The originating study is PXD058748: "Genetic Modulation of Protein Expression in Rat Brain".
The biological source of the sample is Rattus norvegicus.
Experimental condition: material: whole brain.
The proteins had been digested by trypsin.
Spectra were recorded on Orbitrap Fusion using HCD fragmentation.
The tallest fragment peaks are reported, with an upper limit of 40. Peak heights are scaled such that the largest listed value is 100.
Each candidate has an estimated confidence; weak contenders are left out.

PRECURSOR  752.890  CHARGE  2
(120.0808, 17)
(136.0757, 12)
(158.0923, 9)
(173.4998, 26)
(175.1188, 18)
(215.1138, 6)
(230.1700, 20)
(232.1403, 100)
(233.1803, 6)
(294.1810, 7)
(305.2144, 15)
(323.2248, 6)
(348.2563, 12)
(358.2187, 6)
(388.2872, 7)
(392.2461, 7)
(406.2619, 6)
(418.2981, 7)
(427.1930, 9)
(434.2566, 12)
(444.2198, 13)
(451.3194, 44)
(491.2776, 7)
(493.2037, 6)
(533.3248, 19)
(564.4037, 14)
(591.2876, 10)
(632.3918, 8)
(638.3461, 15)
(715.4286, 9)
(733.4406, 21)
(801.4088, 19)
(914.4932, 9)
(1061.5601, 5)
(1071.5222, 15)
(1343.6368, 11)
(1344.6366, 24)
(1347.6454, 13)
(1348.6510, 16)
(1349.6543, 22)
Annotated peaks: 120.08 -> F immonium | 136.08 -> Y immonium | 158.09 -> y(1)-NH3 | 175.12 -> y(1) | 215.11 -> y(2)-NH3 | 232.14 -> y(2) | 305.21 -> intact tag | 406.26 -> a(1) | 427.19 -> y(4)-NH3 | 434.26 -> b(1) | 444.22 -> y(4) | 491.28 -> b(2) | 591.29 -> y(5) | 638.35 -> b(3) | 801.41 -> b(4) | 914.49 -> b(5) | 1061.56 -> b(6) | 1071.52 -> y(9)
Best hit: [TMTpro]-EGFYLFPDGR (prob. 0.99)
Molecular formula: C65[13C]7H102N14[15N]2O19 | Calculated mass: 1503.7683 Da | Matched intensity: 49% | Backbone bonds with an ion: 8 of 9 | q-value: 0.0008